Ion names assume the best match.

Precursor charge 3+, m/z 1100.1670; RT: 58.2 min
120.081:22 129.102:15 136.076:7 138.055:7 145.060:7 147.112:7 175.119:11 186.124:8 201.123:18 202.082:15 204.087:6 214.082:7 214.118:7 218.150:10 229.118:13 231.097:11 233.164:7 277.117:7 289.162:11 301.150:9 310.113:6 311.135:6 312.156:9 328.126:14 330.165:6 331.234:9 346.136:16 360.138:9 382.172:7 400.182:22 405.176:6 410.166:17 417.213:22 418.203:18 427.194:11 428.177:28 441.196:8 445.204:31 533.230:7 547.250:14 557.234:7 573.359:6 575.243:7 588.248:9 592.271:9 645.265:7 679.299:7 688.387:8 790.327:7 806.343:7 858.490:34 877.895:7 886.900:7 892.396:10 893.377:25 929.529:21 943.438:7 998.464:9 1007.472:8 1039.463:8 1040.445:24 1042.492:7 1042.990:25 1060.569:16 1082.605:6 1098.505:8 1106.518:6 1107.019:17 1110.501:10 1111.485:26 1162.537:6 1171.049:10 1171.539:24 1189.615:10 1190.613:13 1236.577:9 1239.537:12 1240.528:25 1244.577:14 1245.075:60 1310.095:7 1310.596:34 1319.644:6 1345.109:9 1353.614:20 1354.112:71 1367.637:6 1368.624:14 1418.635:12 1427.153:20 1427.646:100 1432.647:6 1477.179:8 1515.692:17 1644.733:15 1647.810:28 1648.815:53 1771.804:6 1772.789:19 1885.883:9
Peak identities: 120.081 imm(F); 145.060 b2; 175.119 y1; 186.124 internal-NV-CO; 201.123 internal-ID-CO; 202.082 internal-SN; 214.082 b3-H2O; 214.118 internal-NV; 229.118 internal-ID; 277.117 internal-FE; 289.162 y2; 301.150 internal-SNV; 328.126 b4-H2O; 346.136 b4; 405.176 internal-FEQ; 417.213 a5; 418.203 y3; 427.194 b5-H2O; 428.177 b5-NH3; 445.204 b5; 533.230 y4; 575.243 b6-NH3; 592.271 b6; 679.299 b7; 806.343 y6; 877.895 y14-H2O^2+; 886.900 y14^2+; 893.377 y7; 943.438 y15^2+; 998.464 y16-H2O^2+; 1007.472 y16^2+; 1040.445 y8; 1042.990 y17^2+; 1098.505 y18-NH3^2+; 1107.019 y18^2+; 1111.485 y9; 1162.537 y19-H2O^2+; 1171.539 y19^2+; 1240.528 y10; 1245.075 y20^2+; 1310.596 y21^2+; 1345.109 y22-H2O^2+; 1354.112 y22^2+; 1368.624 y11; 1418.635 y23-H2O^2+; 1427.646 y23^2+; 1477.179 y24^2+; 1515.692 y12; 1644.733 y13; 1772.789 y14; 1885.883 y15
Putative IDs: {"GSSNVFSMFEQAQIQEFKEAFSC(cam)IDQ(deam)NR": "high, 85%", "GSSNVFSMFEQAQIQEFKEAFSC(cam)IDQN(deam)R": "very low, 15%"}
Too few site-determining ions to place the modification firmly.
Elemental formula: C142H212N38O49S2; Calculated monoisotopic mass: 3297.4707 Da; Precursor error: +2.6 ppm; Explained intensity: 61%; Backbone bonds with an ion: 24 of 27; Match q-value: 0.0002; Observed mass: 3297.479 Da

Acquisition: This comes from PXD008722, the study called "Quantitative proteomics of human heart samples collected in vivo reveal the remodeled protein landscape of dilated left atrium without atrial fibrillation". Species: Homo sapiens. Sample details: material: right atrium biopsy; clinical group: mitral valve regurgitation; fraction: 4. Digested with trypsin. Measured on Q Exactive (HCD).